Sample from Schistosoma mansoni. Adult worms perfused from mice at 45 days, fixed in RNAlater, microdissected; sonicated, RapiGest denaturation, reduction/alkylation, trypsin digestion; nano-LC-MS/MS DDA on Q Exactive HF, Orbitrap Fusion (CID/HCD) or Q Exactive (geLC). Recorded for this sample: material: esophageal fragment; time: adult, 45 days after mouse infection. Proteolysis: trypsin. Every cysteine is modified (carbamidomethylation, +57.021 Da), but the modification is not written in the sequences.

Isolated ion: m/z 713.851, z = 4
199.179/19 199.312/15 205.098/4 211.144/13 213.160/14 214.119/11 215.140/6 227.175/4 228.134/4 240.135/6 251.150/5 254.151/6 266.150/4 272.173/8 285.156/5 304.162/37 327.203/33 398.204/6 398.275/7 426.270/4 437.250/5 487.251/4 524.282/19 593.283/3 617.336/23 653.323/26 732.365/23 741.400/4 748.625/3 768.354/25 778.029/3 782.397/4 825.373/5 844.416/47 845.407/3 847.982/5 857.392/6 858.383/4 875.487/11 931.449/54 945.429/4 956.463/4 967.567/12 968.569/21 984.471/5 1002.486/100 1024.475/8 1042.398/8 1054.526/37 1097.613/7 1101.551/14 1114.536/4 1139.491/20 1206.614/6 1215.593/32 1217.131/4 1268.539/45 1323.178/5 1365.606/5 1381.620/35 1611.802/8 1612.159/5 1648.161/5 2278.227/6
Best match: APPLPGDKSDKDLHIEDQQDESYVR (confidence 90%)
Modifications: none; Formula: C122H190N34O45; Share of listed intensity explained: 22%; Bond coverage: 9 of 24; Observed mass: 2851.375 Da
Peak labels: 266.150: b3, 398.204: internal PGDK, 437.250: y3, 524.282: y4, 653.323: y5, 768.354: y6, 1024.475: y8, 1139.491: y9, 1268.539: y10, 1381.620: y11